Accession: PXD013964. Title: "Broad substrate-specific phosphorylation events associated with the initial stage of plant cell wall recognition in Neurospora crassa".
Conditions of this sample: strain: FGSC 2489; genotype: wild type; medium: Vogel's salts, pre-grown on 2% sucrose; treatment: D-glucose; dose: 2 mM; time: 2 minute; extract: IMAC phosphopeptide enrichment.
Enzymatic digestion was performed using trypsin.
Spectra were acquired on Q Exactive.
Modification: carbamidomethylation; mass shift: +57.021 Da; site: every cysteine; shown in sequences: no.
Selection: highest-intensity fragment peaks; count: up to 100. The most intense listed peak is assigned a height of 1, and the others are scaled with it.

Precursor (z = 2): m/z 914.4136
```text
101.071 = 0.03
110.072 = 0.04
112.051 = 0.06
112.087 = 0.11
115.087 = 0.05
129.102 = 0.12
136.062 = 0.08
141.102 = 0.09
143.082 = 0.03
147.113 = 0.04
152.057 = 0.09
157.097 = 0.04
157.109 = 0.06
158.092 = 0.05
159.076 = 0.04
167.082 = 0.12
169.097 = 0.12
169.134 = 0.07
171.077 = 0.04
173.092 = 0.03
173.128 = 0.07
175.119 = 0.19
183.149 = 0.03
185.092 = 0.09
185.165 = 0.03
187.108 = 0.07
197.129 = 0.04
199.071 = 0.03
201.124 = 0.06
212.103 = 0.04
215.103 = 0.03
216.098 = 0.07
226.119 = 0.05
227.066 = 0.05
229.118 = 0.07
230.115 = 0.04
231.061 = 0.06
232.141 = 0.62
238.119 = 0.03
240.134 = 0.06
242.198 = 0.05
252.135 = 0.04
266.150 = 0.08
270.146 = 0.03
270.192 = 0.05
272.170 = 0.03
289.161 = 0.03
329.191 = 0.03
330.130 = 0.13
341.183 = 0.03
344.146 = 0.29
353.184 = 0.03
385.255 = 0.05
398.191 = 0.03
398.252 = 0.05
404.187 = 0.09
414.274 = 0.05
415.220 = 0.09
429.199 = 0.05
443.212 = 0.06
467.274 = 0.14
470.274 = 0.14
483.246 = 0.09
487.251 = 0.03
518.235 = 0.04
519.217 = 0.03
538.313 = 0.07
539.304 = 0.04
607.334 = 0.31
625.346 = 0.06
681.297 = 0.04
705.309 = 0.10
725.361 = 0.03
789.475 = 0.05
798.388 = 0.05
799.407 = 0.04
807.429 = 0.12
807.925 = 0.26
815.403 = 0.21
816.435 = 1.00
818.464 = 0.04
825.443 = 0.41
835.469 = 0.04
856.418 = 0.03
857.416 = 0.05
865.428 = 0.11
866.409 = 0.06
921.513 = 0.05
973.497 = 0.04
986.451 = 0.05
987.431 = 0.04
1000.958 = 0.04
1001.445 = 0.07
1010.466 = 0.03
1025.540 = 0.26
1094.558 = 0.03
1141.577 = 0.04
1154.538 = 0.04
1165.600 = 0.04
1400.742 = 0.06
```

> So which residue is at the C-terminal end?
Arginine (R).

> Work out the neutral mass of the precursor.
1826.813 Da, found by subtracting 1.00728 from the m/z and multiplying the difference by 2.

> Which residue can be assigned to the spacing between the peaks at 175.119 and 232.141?
The residue mass of glycine (G) is 57.021, which matches the gap of 57.022.

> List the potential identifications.
RIQS[Phospho]AS[Phospho]PIPSINGDGR
ID confidence: firm
Competing matches: none

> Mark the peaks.
101.071: Q immonium; 112.087: R-NH3 immonium; 157.109: y1-H2O; 158.092: y1-NH3; 175.119: y1; 232.141: y2; 242.198: a2; 270.192: b2; 398.252: b3; 404.187: y4; 467.274: b4-H3PO4; 518.235: y5; 538.313: b5-H3PO4; 705.309: b6-H3PO4; 815.403: y8; 865.428: parent-H3PO4^2; 1025.540: y10; 1094.558: y11-H3PO4; 1165.600: y12-H3PO4